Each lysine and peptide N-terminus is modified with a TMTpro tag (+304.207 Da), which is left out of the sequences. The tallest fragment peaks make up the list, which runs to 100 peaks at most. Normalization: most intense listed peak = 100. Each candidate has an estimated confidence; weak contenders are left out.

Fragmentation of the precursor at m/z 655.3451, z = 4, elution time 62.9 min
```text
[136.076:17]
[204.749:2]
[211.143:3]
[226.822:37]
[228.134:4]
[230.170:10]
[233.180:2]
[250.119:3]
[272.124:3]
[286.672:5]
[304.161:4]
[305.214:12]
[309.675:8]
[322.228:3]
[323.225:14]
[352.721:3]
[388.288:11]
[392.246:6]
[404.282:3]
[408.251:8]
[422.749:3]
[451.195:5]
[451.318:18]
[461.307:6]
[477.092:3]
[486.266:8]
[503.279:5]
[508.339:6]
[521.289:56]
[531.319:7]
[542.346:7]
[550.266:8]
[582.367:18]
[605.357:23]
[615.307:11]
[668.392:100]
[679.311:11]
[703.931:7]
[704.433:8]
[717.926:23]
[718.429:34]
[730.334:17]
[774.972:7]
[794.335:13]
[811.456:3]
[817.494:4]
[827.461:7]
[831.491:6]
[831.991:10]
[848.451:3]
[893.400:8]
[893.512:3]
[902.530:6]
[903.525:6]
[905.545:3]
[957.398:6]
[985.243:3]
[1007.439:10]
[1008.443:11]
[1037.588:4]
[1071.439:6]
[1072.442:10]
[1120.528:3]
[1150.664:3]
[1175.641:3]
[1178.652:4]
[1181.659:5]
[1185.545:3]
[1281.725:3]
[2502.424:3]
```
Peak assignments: y2 = 304.161, y3 = 451.195, y4 = 550.266, y5 = 679.311, y6 = 794.335, y7 = 957.398, y8 = 1071.439, b1 = 392.246, b2 = 521.289, b5++ = 582.367, b7++ = 668.392, b8++ = 717.926, b10++ = 831.491, y4-CH4SO = 486.266, y5-CH4SO = 615.307, y6-CH4SO = 730.334, y7-CH4SO = 893.400, y8-CH4SO = 1007.439, y9-CH4SO = 1120.528, b2-H2O = 503.279, internal PI = 211.143, internal LN = 228.134, internal GDV = 272.124, internal KGD = 605.357, imm(Y) = 136.076, whole tag = 305.214, b8++ M+1 = 718.429, b10++ M+1 = 831.991, y8-CH4SO M+1 = 1008.443
Best candidate: SEPIKGDVLNYDEVM[Oxidation]ER - 0.99
Mods: oxidation on M15; Chemical formula: C101[13C]14H186N24[15N]4O38S; Calculated monoisotopic mass: 2617.3555 Da; Precursor error: -1.6 ppm; Explained intensity: 63%; Cleavages seen: 12 of 16; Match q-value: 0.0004; Neutral mass: 2617.351 Da; Residues the ladder does not order: P3-K5, G6-D7, E16-R17

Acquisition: The peptides result from digestion with trypsin. Acquired on Orbitrap Fusion Lumos.